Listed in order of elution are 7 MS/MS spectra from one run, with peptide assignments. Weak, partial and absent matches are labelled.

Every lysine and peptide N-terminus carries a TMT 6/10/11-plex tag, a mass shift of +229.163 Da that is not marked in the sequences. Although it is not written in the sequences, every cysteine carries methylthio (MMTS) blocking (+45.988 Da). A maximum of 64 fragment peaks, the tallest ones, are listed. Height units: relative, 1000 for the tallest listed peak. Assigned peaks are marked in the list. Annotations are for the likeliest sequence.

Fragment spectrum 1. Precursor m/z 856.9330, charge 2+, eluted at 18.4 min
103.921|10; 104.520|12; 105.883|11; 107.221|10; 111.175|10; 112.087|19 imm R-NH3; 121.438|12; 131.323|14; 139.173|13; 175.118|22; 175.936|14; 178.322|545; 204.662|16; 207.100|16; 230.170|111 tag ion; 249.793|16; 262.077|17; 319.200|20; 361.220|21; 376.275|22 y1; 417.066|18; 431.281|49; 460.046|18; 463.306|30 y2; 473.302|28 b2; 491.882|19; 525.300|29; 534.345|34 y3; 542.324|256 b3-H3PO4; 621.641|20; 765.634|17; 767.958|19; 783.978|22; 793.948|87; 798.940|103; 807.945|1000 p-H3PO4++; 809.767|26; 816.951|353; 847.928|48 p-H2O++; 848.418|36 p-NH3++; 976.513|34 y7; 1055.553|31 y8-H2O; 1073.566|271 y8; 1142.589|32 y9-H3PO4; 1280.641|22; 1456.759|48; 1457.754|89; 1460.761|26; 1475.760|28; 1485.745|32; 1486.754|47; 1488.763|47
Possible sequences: {"SRS(ph)PPSEEASK": "secure, 99%"}
Monoisotopic mass: 1711.8548 Da; Precursor mass error: -1.9 ppm; Intensity explained: 51%; Neutral mass: 1711.851 Da

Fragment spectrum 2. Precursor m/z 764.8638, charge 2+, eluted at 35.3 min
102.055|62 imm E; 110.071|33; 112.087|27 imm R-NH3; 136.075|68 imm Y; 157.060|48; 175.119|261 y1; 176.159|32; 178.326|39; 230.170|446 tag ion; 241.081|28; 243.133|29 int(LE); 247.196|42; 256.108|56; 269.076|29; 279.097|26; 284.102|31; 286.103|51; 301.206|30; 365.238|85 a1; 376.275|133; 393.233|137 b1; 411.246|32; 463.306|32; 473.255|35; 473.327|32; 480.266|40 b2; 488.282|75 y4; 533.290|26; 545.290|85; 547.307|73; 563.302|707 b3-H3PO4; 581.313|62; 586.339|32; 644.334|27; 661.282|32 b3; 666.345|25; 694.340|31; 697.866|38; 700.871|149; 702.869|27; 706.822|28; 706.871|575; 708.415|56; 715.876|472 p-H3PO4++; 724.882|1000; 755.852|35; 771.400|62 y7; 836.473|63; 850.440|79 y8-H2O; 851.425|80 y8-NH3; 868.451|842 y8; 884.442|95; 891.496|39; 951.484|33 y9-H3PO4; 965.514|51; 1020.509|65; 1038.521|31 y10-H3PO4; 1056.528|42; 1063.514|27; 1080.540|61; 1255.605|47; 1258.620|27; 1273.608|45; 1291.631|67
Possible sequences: {"YST(ph)PPGEALER": "secure, 99%"}
Monoisotopic mass: 1527.7173 Da; Precursor mass error: -2.8 ppm; Intensity explained: 50%; Neutral mass: 1527.713 Da

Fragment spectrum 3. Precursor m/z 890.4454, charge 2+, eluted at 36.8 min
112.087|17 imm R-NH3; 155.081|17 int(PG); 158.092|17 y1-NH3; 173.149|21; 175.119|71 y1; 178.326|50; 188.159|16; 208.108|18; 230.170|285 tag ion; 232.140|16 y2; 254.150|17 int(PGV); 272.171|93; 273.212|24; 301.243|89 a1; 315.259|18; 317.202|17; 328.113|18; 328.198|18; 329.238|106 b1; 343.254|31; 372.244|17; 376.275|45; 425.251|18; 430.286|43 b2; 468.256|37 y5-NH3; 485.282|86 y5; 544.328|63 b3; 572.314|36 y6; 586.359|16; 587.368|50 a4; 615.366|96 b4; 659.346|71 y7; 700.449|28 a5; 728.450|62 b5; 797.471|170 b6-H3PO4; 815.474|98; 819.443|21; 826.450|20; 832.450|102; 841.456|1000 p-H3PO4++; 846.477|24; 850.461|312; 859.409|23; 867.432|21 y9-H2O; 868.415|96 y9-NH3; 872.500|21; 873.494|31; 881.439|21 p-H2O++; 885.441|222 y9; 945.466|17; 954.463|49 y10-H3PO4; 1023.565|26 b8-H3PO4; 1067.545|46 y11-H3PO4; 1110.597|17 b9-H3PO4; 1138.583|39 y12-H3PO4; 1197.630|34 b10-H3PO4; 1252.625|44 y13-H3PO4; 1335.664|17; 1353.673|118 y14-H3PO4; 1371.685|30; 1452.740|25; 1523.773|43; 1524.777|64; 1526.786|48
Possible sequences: {"VTNAIS(ph)PESSPGVGR": "secure, 99%"}
Monoisotopic mass: 1778.8767 Da; Precursor mass error: -0.2 ppm; Intensity explained: 70%; Neutral mass: 1778.876 Da

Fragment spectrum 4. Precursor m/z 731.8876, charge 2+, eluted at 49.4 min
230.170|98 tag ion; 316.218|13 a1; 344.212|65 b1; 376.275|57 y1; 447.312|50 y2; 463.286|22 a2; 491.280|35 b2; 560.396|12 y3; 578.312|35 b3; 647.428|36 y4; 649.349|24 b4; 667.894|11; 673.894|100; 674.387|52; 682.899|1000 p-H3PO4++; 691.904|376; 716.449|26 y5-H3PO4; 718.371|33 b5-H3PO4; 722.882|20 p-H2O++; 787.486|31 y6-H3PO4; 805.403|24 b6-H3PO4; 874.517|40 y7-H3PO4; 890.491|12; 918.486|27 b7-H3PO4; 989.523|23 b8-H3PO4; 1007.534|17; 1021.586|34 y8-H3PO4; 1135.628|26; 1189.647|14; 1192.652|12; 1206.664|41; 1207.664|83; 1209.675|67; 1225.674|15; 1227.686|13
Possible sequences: {"NFSAS(ph)SIAK": "probable, 95%"}
Monoisotopic mass: 1461.7634 Da; Precursor mass error: -1.9 ppm; Intensity explained: 67%; Neutral mass: 1461.761 Da

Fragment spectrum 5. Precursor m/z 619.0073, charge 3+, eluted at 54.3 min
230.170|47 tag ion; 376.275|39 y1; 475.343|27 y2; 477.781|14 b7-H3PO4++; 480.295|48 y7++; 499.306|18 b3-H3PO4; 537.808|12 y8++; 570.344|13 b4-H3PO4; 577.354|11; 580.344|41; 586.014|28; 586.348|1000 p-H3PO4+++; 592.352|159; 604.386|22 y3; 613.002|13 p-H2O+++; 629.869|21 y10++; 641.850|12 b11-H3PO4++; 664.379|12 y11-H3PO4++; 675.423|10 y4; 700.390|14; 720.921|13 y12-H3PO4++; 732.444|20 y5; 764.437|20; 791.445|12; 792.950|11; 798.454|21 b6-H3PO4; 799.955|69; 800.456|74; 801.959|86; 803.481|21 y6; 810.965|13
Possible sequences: {"SLS(ph)AIDRAGAEVK": "secure, 98%"}
Monoisotopic mass: 1854.0018 Da; Precursor mass error: -0.9 ppm; Intensity explained: 72%; Neutral mass: 1854.000 Da

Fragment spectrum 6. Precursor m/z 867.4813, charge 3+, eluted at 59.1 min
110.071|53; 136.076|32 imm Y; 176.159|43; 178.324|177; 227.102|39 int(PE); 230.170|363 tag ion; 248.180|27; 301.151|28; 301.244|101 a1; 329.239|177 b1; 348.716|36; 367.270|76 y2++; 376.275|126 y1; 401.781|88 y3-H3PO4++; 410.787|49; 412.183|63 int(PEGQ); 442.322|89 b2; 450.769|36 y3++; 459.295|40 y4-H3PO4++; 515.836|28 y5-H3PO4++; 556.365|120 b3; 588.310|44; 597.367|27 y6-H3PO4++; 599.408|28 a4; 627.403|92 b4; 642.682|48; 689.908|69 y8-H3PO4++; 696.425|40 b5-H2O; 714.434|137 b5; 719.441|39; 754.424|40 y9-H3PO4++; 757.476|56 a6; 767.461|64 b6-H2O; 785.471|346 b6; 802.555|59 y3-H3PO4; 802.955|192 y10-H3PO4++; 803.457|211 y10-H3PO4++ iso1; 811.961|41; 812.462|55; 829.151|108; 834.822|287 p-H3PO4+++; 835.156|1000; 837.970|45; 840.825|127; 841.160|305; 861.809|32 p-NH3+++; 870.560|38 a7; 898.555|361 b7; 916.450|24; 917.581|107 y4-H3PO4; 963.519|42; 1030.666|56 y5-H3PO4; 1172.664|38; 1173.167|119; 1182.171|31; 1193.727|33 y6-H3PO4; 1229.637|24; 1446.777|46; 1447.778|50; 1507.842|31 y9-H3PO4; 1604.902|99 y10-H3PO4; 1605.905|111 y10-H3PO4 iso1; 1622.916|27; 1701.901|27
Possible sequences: {"VLNASAIPEGQYIDS(ph)KK": "secure, 99%"}
Monoisotopic mass: 2599.4231 Da; Precursor mass error: -0.4 ppm; Intensity explained: 59%; Neutral mass: 2599.422 Da

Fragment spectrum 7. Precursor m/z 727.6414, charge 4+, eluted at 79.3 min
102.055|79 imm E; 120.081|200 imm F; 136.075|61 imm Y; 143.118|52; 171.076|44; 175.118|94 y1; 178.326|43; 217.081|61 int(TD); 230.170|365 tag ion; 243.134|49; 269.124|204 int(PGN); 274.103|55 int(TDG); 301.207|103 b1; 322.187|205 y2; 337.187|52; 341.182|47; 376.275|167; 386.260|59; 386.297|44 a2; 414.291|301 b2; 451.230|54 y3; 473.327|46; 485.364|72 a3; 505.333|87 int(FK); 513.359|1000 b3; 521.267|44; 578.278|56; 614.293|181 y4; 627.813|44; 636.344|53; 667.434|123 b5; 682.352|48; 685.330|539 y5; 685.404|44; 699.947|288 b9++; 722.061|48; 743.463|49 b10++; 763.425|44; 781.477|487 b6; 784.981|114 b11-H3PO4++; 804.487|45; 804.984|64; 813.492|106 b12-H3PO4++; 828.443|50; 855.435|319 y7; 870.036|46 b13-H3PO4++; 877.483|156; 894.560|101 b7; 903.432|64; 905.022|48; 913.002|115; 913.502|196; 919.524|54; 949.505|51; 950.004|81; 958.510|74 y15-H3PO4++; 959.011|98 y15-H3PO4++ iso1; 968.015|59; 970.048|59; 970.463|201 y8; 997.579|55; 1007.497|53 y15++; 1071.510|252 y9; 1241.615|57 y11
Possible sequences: {"ALVPGNIFKST(ph)GLTDGIAYEFR": "favoured, 75%", "ALVPGNIFKS(ph)TGLTDGIAYEFR": "outside chance, 20%"}
Neutral mass: 2906.536 Da

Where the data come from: Sample species: Mus musculus. Experimental condition: strain: C57BL/6J; material: quadriceps muscle; extract: TiO2 phosphopeptide enrichment (acetyl-lysine flow-through); sex: female; mixed groups: young, aged, aged + Corylin, pooled reference. Cleaved with trypsin. Spectra from Orbitrap Fusion Lumos.